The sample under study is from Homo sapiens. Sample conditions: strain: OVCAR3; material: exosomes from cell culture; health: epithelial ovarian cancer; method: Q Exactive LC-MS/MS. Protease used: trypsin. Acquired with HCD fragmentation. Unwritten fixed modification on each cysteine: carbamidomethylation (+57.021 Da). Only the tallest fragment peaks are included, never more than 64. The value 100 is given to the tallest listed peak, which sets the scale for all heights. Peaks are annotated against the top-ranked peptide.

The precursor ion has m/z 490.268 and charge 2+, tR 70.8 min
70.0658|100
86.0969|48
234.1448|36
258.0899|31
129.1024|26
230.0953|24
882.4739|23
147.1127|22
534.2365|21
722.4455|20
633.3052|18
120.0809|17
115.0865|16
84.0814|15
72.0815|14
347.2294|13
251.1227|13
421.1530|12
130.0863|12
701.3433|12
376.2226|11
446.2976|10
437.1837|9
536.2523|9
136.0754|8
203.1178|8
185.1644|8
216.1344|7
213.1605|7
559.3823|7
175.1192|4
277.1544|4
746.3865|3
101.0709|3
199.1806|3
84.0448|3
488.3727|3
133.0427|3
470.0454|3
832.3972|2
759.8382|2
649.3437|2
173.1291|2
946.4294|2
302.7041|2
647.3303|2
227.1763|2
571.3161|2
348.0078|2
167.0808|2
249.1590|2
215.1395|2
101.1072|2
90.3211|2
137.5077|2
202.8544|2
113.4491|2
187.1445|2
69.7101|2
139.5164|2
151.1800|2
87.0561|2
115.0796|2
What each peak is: 147.1127 = y1 +K, 234.1448 = y2 +S, 347.2294 = y3 +I, 446.2976 = y4 +V, 559.3823 = y5 +I, 722.4455 = y6 +Y, 882.4739 = y7 +C, 258.0899 = b2 +PC, 421.1530 = b3 +Y, 534.2365 = b4 +I, 633.3052 = b5 +V, 746.3865 = b6 +I, 129.1024 = y1-H2O, 130.0863 = y1-NH3, 216.1344 = y2-H2O, 215.1395 = y4-NH3^2+, 230.0953 = a2, 185.1644 = internal IV-CO, 213.1605 = internal IV, 249.1590 = internal YI-CO, 277.1544 = internal YI, 376.2226 = internal YIV, 437.1837 = internal CYI, 536.2523 = internal CYIV, 70.0658 = imm(P), 72.0815 = imm(V), 84.0814 = imm(K-NH3), 86.0969 = imm(L/I), 101.1072 = imm(K), 133.0427 = imm(C(cam)), 136.0754 = imm(Y)
Best match: PCYIVISK - 0.99
Elemental formula: C45H74N10O12S; Monoisotopic mass: 978.5208 Da; Order not shown by the fragments: none